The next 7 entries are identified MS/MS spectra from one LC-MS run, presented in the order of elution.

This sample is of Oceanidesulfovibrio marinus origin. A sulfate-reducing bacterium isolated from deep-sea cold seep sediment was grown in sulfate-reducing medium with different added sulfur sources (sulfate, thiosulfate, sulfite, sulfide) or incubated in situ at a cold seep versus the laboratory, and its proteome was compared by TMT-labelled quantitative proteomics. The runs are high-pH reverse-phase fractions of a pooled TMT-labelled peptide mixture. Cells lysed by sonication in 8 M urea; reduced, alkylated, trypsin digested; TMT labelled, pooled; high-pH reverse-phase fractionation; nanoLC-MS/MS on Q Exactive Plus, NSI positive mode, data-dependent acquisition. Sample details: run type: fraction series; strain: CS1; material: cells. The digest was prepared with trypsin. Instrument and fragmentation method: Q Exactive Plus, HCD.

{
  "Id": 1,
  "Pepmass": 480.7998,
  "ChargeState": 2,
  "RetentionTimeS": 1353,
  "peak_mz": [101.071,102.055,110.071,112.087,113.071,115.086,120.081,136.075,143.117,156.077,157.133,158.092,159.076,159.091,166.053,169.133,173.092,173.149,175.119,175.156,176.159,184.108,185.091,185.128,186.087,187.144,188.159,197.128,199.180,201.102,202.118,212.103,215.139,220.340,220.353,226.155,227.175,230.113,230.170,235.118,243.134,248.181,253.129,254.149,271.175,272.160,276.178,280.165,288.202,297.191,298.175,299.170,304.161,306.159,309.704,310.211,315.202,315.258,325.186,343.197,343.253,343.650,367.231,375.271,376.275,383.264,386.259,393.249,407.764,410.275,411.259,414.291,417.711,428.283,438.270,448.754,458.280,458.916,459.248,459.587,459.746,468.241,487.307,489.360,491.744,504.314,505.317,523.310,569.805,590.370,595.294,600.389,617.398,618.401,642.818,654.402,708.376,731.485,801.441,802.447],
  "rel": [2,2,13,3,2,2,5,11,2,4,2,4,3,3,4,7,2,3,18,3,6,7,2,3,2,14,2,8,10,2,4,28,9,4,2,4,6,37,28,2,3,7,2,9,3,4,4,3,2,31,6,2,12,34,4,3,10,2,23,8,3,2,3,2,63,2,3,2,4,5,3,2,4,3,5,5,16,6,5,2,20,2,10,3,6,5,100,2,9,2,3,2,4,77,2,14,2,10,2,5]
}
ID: AGTLLEK(+229.16)
Probability correct: 95%
Measured neutral mass: 959.585 Da
Matched peaks: 505.317 -> y(2), 618.401 -> y(3), 376.275 -> y(1), 230.113 -> b(3), 212.103 -> b(3)-18, 230.170 -> tag ion, 325.186 -> b(4)-18, 187.144 -> TL-28 internal, 199.180 -> LL-28 internal, 315.202 -> a(4), 731.485 -> y(4), 487.307 -> y(2)-18, 254.149 -> GTL-18 internal, 215.139 -> TL internal, 343.197 -> b(4), 197.128 -> TL-18 internal, 227.175 -> LL internal, 438.270 -> b(5)-18, 202.118 -> a(3), 407.764 -> y(5)-18^2, 272.160 -> GTL internal, 243.134 -> LE internal, 159.076 -> GT internal, 102.055 -> imm E, 101.071 -> a(2), 600.389 -> y(3)-18

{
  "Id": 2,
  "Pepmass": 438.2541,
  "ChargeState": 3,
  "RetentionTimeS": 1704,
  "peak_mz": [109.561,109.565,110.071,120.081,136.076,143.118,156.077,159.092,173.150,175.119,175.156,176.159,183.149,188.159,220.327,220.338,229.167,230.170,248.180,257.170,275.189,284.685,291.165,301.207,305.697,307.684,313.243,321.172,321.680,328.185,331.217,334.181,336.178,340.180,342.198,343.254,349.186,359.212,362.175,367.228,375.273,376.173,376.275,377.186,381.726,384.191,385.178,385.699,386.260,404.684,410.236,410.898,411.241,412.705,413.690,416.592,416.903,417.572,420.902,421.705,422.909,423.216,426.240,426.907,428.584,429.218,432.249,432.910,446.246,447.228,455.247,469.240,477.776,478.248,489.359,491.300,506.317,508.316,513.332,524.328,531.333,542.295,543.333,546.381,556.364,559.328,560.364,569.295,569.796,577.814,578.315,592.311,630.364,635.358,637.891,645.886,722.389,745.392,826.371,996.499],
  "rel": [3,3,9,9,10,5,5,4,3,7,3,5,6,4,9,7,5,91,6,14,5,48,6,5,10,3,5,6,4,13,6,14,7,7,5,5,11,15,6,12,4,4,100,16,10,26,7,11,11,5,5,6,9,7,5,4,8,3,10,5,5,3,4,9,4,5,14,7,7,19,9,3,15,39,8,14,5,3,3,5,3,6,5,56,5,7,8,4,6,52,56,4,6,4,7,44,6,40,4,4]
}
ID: (+229.16)-ESLADGIK(+229.16) with a sodium ion in place of a proton (+21.982 Da); the site is not settled
Probability correct: 90%
Measured neutral mass: 1311.740 Da
Matched peaks: 376.275 -> y(1), 230.170 -> tag ion, 546.381 -> y(3), 477.776 -> y(7)^2, 359.212 -> b(1), 432.249 -> p-18^3, 489.359 -> y(2), 446.246 -> b(2), 559.328 -> b(3), 331.217 -> a(1), 630.364 -> b(4), 342.198 -> y(4)^2, 531.333 -> a(3)

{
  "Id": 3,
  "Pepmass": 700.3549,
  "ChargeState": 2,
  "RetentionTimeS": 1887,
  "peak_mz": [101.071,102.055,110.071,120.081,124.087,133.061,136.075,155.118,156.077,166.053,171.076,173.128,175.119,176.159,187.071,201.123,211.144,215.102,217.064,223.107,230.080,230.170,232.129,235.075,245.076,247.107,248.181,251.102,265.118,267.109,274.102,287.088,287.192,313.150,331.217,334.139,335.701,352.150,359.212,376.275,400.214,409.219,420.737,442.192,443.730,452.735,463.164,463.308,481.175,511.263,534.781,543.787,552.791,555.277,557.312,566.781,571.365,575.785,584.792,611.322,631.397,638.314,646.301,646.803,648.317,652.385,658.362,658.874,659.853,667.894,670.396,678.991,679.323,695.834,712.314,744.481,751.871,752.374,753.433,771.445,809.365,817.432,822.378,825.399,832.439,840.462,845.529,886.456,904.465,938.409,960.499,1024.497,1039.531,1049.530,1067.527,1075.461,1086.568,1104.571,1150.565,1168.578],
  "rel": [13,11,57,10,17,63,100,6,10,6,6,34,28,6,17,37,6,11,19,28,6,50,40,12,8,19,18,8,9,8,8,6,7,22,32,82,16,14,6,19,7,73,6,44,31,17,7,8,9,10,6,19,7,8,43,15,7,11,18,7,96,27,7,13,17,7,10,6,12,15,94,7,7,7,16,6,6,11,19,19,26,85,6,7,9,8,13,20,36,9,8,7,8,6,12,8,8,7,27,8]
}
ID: (+229.16)-TPELM(+15.99)SYTVN
Probability correct: 99%
Measured neutral mass: 1398.695 Da
Matched peaks: 136.075 -> imm Y, 670.396 -> b(4), 817.432 -> b(5), 334.139 -> SYT-18 internal, 133.061 -> y(1), 230.170 -> tag ion, 557.312 -> b(3), 232.129 -> y(2), 904.465 -> b(6), 331.217 -> b(1), 1150.565 -> b(8)-18, 886.456 -> b(6)-18, 753.433 -> b(5)-64, 352.150 -> SYT internal, 1067.527 -> b(7), 215.102 -> y(2)-17, 102.055 -> imm E, 1168.578 -> b(8), 1039.531 -> a(7), 840.462 -> b(6)-64, 1104.571 -> b(8)-64, 652.385 -> b(4)-18

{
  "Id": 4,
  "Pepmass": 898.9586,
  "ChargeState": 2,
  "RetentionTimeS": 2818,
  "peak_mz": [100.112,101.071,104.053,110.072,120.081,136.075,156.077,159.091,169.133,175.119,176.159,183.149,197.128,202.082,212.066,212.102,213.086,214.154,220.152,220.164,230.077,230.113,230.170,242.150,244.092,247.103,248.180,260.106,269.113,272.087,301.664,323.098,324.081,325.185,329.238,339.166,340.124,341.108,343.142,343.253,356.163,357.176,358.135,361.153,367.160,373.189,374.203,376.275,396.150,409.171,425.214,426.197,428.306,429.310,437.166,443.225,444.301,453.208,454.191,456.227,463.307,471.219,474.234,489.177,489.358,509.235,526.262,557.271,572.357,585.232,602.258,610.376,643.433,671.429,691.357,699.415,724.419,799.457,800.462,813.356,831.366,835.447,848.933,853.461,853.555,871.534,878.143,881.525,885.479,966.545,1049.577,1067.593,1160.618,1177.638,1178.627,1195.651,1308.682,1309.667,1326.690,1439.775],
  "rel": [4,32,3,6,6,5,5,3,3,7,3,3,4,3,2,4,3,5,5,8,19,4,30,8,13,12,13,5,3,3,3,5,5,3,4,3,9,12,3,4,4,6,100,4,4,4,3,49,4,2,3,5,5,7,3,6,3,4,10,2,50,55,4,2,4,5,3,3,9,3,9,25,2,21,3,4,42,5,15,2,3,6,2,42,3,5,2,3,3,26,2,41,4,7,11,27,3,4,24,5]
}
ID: NDQLMQTLENFSK(+229.16)
Probability correct: 99%
Measured neutral mass: 1795.903 Da
Matched peaks: 358.135 -> b(3), 471.219 -> b(4), 463.307 -> y(2), 376.275 -> y(1), 853.461 -> y(5), 724.419 -> y(4), 1067.593 -> y(7), 101.071 -> imm Q, 230.170 -> tag ion, 1195.651 -> y(8), 966.545 -> y(6), 610.376 -> y(3), 1326.690 -> y(9), 230.077 -> b(2), 244.092 -> DQ internal, 341.108 -> b(3)-17, 1178.627 -> y(8)-17, 454.191 -> b(4)-17, 602.258 -> b(5), 340.124 -> b(3)-18, 242.150 -> QL internal, 1177.638 -> y(8)-18, 357.176 -> DQL internal, 120.081 -> imm F, 443.225 -> a(4), 835.447 -> y(5)-18, 260.106 -> MQ internal, 214.154 -> QL-28 internal, 1439.775 -> y(10), 230.113 -> QT internal, 1309.667 -> y(9)-17, 474.234 -> LMQT internal, 373.189 -> QLM internal, 453.208 -> b(4)-18, 212.102 -> QT-18 internal, 361.153 -> MQT internal, 104.053 -> imm M, 1308.682 -> y(9)-18, 202.082 -> a(2), 585.232 -> b(5)-17, 831.366 -> b(7), 343.142 -> MQT-18 internal, 813.356 -> b(7)-18, 212.066 -> b(2)-18, 1049.577 -> y(7)-18

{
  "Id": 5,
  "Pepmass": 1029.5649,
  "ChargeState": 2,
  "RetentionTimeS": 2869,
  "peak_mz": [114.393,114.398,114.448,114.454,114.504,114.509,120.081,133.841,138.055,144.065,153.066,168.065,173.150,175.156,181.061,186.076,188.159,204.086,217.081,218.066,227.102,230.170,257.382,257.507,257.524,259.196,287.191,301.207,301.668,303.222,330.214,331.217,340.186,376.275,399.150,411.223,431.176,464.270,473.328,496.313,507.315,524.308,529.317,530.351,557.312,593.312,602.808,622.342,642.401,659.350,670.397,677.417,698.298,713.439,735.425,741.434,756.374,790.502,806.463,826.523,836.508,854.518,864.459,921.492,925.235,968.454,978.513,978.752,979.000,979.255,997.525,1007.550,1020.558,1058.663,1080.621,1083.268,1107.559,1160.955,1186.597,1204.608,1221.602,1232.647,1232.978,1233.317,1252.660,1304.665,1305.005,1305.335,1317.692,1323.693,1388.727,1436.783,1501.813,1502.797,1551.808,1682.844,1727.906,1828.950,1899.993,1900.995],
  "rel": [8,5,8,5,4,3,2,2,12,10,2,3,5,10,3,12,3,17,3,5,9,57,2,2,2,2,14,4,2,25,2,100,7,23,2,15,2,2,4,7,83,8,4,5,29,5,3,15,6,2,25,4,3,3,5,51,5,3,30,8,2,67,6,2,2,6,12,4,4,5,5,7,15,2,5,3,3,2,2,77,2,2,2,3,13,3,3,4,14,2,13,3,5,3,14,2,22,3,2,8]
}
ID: (+229.16)-TPEIALPEGDALDMK(+229.16)
Probability correct: 99%
Measured neutral mass: 2057.115 Da
Matched peaks: 331.217 -> b(1), 507.315 -> y(2), 1204.608 -> y(9), 854.518 -> b(6), 230.170 -> tag ion, 741.434 -> b(5), 806.463 -> y(5), 557.312 -> b(3), 670.397 -> b(4), 303.222 -> a(1), 376.275 -> y(1), 1727.906 -> y(14), 1020.558 -> p-18^2, 411.223 -> PEIA internal, 622.342 -> y(3), 1317.692 -> y(10), 1551.808 -> b(13), 1388.727 -> y(11), 1252.660 -> b(10), 978.513 -> y(7), 227.102 -> PE internal, 524.308 -> PEIAL internal, 826.523 -> a(6), 340.186 -> PEI internal, 864.459 -> y(14)^2, 642.401 -> a(4), 1080.621 -> b(8), 735.425 -> y(4), 1501.813 -> y(12), 529.317 -> a(3), 713.439 -> a(5), 1107.559 -> y(8), 602.808 -> y(9)^2, 1436.783 -> b(12), 921.492 -> y(6), 836.508 -> b(6)-18, 399.150 -> PEGD internal, 1323.693 -> b(11), 1186.597 -> y(9)-18, 659.350 -> y(10)^2, 1682.844 -> b(14)

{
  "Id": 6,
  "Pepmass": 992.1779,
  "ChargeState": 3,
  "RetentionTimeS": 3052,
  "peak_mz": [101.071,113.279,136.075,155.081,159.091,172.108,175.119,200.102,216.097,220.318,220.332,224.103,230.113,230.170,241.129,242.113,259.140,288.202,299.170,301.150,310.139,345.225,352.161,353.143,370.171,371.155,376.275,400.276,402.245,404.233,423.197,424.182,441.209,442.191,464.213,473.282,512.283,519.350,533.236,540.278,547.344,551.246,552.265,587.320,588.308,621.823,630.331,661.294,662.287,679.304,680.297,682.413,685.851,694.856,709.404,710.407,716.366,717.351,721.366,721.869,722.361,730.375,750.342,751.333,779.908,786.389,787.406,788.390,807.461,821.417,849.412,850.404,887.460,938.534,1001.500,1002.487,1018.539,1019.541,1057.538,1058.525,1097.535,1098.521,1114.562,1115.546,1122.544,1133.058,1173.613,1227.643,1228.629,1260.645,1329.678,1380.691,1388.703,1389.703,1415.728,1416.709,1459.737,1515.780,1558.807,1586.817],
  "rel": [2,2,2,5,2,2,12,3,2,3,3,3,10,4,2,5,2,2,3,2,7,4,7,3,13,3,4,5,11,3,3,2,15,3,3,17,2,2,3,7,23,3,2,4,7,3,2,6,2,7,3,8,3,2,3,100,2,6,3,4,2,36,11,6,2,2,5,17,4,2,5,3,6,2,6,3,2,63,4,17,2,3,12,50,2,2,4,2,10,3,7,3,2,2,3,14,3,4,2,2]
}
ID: (+229.16)-GLFYPPDPGSQAVSTLGGNVAEN(+0.98)AGGLR
Probability correct: 99%
Measured neutral mass: 2973.512 Da
Matched peaks: 710.407 -> b(4), 1019.541 -> b(7), 1115.546 -> y(12), 547.344 -> b(3), 473.282 -> y(5), 1058.525 -> y(11), 788.390 -> y(8), 441.209 -> PGSQA internal, 1416.709 -> y(15), 370.171 -> PGSQ internal, 175.119 -> y(1), 402.245 -> y(4), 1228.629 -> y(13), 682.413 -> a(4), 310.139 -> PPD internal, 588.308 -> y(6), 1329.678 -> y(14), 540.278 -> PGSQAV internal, 717.351 -> y(7), 1001.500 -> y(10), 887.460 -> y(9), 400.276 -> b(2), 155.081 -> PG internal, 242.113 -> PGS internal, 230.170 -> tag ion, 1515.780 -> y(16), 345.225 -> y(3), 1173.613 -> b(9), 807.461 -> b(5), 1260.645 -> b(10), 299.170 -> QAV internal, 200.102 -> QA internal, 1459.737 -> b(12), 1098.521 -> y(12)-17, 464.213 -> PPDPG internal, 551.246 -> PPDPGS internal, 224.103 -> PGS-18 internal, 288.202 -> y(2), 1558.807 -> b(13), 216.097 -> SQ internal, 1133.058 -> y(24)^2, 1389.703 -> b(11) M+1, 101.071 -> imm Q, 136.075 -> imm Y, 1388.703 -> b(11), 172.108 -> QA-28 internal, 519.350 -> a(3), 1097.535 -> y(12)-18, 1586.817 -> y(17)

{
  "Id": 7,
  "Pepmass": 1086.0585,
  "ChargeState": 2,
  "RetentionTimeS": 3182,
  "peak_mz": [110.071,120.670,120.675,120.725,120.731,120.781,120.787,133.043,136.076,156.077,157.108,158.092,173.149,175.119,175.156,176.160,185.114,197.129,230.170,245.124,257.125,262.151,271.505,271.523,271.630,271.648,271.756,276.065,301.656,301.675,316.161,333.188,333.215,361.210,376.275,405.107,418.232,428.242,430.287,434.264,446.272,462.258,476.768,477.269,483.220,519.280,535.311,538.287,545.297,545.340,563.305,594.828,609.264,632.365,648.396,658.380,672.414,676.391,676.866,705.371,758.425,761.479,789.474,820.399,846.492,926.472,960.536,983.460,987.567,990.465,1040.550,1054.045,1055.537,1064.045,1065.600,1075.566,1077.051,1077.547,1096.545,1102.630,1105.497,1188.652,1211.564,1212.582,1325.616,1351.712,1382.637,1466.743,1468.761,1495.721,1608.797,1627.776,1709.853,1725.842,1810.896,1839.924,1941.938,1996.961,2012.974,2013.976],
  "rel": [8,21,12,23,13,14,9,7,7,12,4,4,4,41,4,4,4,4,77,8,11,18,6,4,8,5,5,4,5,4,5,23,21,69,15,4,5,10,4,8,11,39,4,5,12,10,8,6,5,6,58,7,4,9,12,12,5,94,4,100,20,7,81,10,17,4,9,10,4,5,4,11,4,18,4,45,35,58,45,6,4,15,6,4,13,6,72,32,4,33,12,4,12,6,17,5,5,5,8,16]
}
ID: (+229.16)-MTTLIGNDLYDC(+57.02)VLASR
Probability correct: 99%
Measured neutral mass: 2170.102 Da
Matched peaks: 705.371 -> y(6), 676.391 -> b(4), 789.474 -> b(5), 230.170 -> tag ion, 1382.637 -> y(12), 361.210 -> b(1), 563.305 -> b(3), 1077.547 -> p-17^2, 1096.545 -> y(9), 1075.566 -> b(8), 175.119 -> y(1), 462.258 -> b(2), 1077.051 -> p-18^2, 1495.721 -> y(13), 1466.743 -> b(11), 333.188 -> y(3), 333.215 -> a(1), 262.151 -> y(2), 1810.896 -> y(16), 846.492 -> b(6), 1188.652 -> b(9), 1325.616 -> y(11), 648.396 -> a(4), 658.380 -> b(4)-18, 1608.797 -> y(14), 1709.853 -> y(15), 446.272 -> y(4), 820.399 -> y(7), 983.460 -> y(8), 960.536 -> b(7), 535.311 -> a(3), 245.124 -> y(2)-17, 434.264 -> a(2), 136.076 -> imm Y, 761.479 -> a(5), 133.043 -> imm C(cam), 1351.712 -> b(10), 545.340 -> y(5), 1725.842 -> b(13), 1211.564 -> y(10), 545.297 -> b(3)-18, 316.161 -> y(3)-17, 157.108 -> y(1)-18, 158.092 -> y(1)-17, 276.065 -> DC(+57.02) internal